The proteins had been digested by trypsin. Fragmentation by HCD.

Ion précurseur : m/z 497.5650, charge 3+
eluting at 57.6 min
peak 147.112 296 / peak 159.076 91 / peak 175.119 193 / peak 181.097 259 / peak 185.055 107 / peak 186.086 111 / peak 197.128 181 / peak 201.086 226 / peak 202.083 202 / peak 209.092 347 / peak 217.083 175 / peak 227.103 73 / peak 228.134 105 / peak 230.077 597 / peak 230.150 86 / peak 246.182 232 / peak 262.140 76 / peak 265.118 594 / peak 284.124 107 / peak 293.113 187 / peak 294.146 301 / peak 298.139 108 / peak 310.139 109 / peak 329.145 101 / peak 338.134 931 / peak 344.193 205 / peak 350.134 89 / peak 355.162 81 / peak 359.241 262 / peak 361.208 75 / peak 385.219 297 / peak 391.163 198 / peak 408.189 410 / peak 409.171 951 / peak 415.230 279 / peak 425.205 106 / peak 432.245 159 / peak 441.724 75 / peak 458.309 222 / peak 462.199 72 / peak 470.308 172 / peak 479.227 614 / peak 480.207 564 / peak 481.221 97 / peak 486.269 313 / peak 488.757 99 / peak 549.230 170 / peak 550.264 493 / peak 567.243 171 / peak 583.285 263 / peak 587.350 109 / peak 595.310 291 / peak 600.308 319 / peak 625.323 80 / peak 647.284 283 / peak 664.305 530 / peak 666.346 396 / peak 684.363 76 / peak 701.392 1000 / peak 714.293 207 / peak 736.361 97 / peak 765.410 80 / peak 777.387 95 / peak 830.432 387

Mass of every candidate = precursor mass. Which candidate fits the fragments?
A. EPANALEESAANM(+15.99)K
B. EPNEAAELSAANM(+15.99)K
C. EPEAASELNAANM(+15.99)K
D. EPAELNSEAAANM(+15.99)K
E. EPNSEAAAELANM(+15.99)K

Pick C, EPEAASELNAANM(+15.99)K. b and y ions matched to peaks: 7 for A, 6 for B, 9 for C, 7 for D and 5 for E.

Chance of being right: 0.99
What each peak is: 147.112 [y1], 159.076 [int AS], 186.086 [int NA], 201.086 [int EA], 209.092 [b2-H2O], 217.083 [int SE], 227.103 [b2], 228.134 [int LN], 230.150 [y2-CH4SO], 294.146 [y2], 298.139 [int PEA], 338.134 [b3-H2O], 344.193 [y3-CH4SO], 391.163 [y3-NH3], 408.189 [y3], 409.171 [b4-H2O], 415.230 [y4-CH4SO], 462.199 [y4-NH3], 479.227 [y4], 480.207 [b5-H2O], 486.269 [y5-CH4SO], 550.264 [y5], 567.243 [b6-H2O], 600.308 [y6-CH4SO], 647.284 [y6-NH3], 664.305 [y6], 714.293 [b7], 777.387 [y7]